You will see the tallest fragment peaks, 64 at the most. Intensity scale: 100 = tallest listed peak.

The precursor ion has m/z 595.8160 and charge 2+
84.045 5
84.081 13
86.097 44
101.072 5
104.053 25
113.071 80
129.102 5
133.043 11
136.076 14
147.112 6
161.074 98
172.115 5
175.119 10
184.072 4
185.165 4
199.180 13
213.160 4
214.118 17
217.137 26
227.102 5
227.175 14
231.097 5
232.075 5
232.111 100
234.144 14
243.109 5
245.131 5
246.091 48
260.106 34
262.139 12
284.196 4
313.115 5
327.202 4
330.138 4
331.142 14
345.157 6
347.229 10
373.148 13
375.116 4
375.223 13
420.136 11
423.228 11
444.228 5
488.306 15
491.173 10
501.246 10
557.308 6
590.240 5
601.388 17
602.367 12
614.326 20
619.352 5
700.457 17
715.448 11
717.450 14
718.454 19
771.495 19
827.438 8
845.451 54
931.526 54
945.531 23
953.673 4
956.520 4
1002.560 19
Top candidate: [+57.0215]-MAC[+57.0215]AVLLLDK, 65%; M[+57.0215]AC[+57.0215]AVLLLDK, 25%
The doubt is over which residue is modified.
Precursor neutral mass: 1189.617 Da
Explained peaks (first sequence):
mz,ion
84.081,imm(K-NH3)
86.097,imm(L/I)
104.053,imm(M)
129.102,y1-H2O
133.043,imm(C(cam))
147.112,y1
161.074,a1
185.165,internal-VL-CO
199.180,internal-LL-CO
213.160,internal-VL
227.175,internal-LL
232.075,internal-AC[+57.0215]
232.111,a2
260.106,b2
262.139,y2
284.196,internal-AVL
331.142,internal-C[+57.0215]AV
375.223,y3
420.136,b3
444.228,internal-C[+57.0215]AVL
488.306,y4
491.173,b4
590.240,b5
601.388,y5
700.457,y6
771.495,y7
931.526,y8
1002.560,y9

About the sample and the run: The biological source of the sample is Nematostella vectensis. Eggs dejellied with cysteine; lysis in 8 M urea/ammonium bicarbonate, DTT/iodoacetamide, trypsin digestion, C18 StageTip desalting; nanoUHPLC 180-min gradient on 50 cm PepMap C18, Q Exactive Plus, data-dependent top-15 HCD. Cleaved with trypsin. Peaks come from MaxQuant's processed lists, in which most multiply charged fragments are given as 1+.